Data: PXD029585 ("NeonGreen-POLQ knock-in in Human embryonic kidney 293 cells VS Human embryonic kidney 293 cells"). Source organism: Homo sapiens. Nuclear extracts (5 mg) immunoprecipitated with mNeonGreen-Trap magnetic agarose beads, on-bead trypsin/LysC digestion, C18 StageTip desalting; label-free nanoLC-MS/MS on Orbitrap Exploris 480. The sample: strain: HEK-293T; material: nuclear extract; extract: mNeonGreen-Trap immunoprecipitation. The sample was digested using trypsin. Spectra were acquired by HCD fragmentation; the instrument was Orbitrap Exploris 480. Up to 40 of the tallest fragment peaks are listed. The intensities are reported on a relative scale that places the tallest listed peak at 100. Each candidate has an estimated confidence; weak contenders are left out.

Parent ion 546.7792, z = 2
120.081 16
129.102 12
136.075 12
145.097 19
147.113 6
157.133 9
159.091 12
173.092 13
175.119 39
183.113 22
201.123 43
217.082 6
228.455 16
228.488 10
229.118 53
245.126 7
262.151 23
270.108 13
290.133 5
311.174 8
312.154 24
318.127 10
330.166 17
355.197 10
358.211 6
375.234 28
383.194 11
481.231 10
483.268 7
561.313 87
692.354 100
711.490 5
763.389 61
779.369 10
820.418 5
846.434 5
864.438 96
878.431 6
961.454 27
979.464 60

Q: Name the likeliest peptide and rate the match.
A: LDTAMWLSR
Match probability: 99%

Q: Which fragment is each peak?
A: 145.097 (TA-CO internal), 159.091 (W immonium), 173.092 (TA internal), 175.119 (y1), 201.123 (a2), 217.082 (DT internal), 229.118 (b2), 245.126 (y2-NH3), 262.151 (y2), 290.133 (MW-CO internal), 312.154 (b3-H2O), 318.127 (MW internal), 330.166 (b3), 358.211 (y3-NH3), 375.234 (y3), 383.194 (b4-H2O), 481.231 (y8-H2O 2+), 561.313 (y4), 692.354 (y5), 763.389 (y6), 846.434 (y7-H2O), 864.438 (y7), 961.454 (y8-H2O), 979.464 (y8)

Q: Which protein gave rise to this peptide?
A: Transmembrane protein 33 (TMEM33, P57088), residues 23 to 31.

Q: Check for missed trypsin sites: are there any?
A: The peptide contains none.

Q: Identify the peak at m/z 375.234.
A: The peak at m/z 375.234 is assigned to y3, which represents the last 3 residues (LSR), charge 1+.